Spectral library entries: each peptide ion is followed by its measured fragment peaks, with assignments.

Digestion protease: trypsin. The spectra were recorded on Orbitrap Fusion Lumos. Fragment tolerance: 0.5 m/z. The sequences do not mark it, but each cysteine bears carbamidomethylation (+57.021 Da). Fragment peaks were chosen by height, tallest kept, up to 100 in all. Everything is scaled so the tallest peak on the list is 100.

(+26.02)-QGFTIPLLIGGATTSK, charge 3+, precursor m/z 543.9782
110.1	12	?
120.2	37	F immonium
129.2	23	?
136.1	15	?
147.1	22	y1
155.1	18	b1
159.2	15	?
171.1	14	?
175.1	11	?
183.1	30	?
185.1	20	?
187.2	17	?
199.2	17	?
201.1	24	?
211.2	20	?
212.2	16	?
227.2	16	?
228.2	19	?
229.2	19	?
234.1	14	y2
243.2	15	?
245.2	12	?
260.2	12	?
261.2	11	?
269.2	13	?
272.2	15	?
284.1	17	?
286.2	12	?
298.3	27	?
312.2	13	?
314.2	16	?
316.2	16	?
324.2	12	?
331.3	15	?
335.4	30	?
336.3	21	?
357.4	14	?
359.2	19	?
360.2	18	?
368.3	15	?
369.2	13	?
370.3	12	?
373.3	14	?
374.2	19	?
388.3	15	?
398.3	12	?
403.2	13	?
413.1	14	?
414.1	20	?
415.4	12	?
425.2	17	?
426.3	13	?
429.3	14	?
430.2	12	?
431.2	25	?
436.3	15	y4
439.4	12	?
442.2	59	b4-H2O
443.2	45	?
445.3	12	?
453.3	11	?
460.2	48	b4
461.2	22	?
473.3	13	?
480.2	15	?
498.4	15	?
499.3	11	?
516.3	22	?
526.3	22	?
527.3	44	?
529.4	21	y11²⁺
530.5	17	?
535.6	17	?
538.6	12	?
555.3	72	b5-H2O
556.3	59	?
557.2	19	?
558.4	15	?
564.3	24	y6
565.3	23	?
573.3	39	b5
574.3	21	?
575.4	19	?
621.3	100	y7
622.3	75	?
623.3	19	?
639.3	13	?
662.4	96	?
716.5	12	?
734.4	41	y8
735.5	37	?
736.5	14	?
775.4	29	?
784.4	11	?
786.4	13	?
846.6	27	?
847.5	19	?
848.5	13	?
857.4	12	?
975.6	12	?
Estimated confidence: high, 90%